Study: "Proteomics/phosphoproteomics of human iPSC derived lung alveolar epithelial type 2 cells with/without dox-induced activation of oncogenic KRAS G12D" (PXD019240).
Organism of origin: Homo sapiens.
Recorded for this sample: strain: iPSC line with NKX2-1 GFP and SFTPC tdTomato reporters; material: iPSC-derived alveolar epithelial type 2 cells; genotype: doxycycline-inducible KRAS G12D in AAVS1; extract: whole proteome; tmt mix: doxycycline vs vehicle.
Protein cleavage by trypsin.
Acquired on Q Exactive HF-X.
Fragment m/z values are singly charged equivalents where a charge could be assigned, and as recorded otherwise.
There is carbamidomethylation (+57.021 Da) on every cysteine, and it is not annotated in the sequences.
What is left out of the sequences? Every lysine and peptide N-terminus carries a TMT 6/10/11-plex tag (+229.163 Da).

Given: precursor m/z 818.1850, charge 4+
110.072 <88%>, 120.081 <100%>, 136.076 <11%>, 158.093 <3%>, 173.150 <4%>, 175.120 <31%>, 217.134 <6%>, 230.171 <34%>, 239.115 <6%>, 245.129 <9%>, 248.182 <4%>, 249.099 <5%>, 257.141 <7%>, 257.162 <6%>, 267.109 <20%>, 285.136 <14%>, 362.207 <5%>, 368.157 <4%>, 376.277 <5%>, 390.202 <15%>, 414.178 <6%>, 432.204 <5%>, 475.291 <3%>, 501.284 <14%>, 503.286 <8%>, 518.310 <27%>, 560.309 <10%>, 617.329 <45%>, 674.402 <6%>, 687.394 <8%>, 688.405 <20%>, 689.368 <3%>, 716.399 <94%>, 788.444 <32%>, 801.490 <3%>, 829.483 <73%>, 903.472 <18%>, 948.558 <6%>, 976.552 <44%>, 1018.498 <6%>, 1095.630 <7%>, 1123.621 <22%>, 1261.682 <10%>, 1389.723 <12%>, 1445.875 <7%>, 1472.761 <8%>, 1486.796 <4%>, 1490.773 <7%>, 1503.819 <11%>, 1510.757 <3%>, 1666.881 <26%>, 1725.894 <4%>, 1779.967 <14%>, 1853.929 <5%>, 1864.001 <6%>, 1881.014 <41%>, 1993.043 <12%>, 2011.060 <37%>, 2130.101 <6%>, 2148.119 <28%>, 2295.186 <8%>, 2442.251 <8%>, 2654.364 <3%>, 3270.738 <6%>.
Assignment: CIGGVIFFHETLYQKDDNGVPFVR, probability 0.99
Monoisotopic mass: 3268.7109 Da; Mass error: +0.0 ppm; Bond coverage: 18 of 23; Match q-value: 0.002; Protein match: Fructose-bisphosphate aldolase C (ALDOC, P09972); Protein's organism: Homo sapiens
What each peak is:
110.072 <88%> [Imm-H], 120.081 <100%> [Imm-F], 136.076 <11%> [Imm-Y], 158.093 <3%> [y1-17], 173.150 <4%> [n/a], 175.120 <31%> [y1], 217.134 <6%> [int. PF-28], 230.171 <34%> [intact tag], 239.115 <6%> [int. HE-28], 245.129 <9%> [int. PF], 248.182 <4%> [n/a], 249.099 <5%> [int. HE-18], 257.141 <7%> [int. FH-28], 257.162 <6%> [y2-17], 267.109 <20%> [int. HE], 285.136 <14%> [int. FH], 362.207 <5%> [a1], 368.157 <4%> [int. HET], 376.277 <5%> [n/a], 390.202 <15%> [b1], 414.178 <6%> [int. FHE], 432.204 <5%> [int. FFH], 475.291 <3%> [a2], 501.284 <14%> [y4-17], 503.286 <8%> [b2], 518.310 <27%> [y4], 560.309 <10%> [b3], 617.329 <45%> [b4], 674.402 <6%> [y6], 687.394 <8%> [n/a], 688.405 <20%> [a5], 689.368 <3%> [n/a], 716.399 <94%> [b5], 788.444 <32%> [y7], 801.490 <3%> [a6], 829.483 <73%> [b6], 903.472 <18%> [y8], 948.558 <6%> [a7], 976.552 <44%> [b7], 1018.498 <6%> [y9], 1095.630 <7%> [a8], 1123.621 <22%> [b8], 1261.682 <10%> [n/a], 1389.723 <12%> [b10], 1445.875 <7%> [n/a], 1472.761 <8%> [b11-18], 1486.796 <4%> [y11-17], 1490.773 <7%> [b11], 1503.819 <11%> [y11], 1510.757 <3%> [n/a], 1666.881 <26%> [y12], 1725.894 <4%> [n/a], 1779.967 <14%> [y13], 1853.929 <5%> [n/a], 1864.001 <6%> [y14-17], 1881.014 <41%> [y14], 1993.043 <12%> [y15-17], 2011.060 <37%> [n/a], 2130.101 <6%> [y16-17], 2148.119 <28%> [n/a], 2295.186 <8%> [n/a], 2442.251 <8%> [n/a], 2654.364 <3%> [n/a], 3270.738 <6%> [n/a].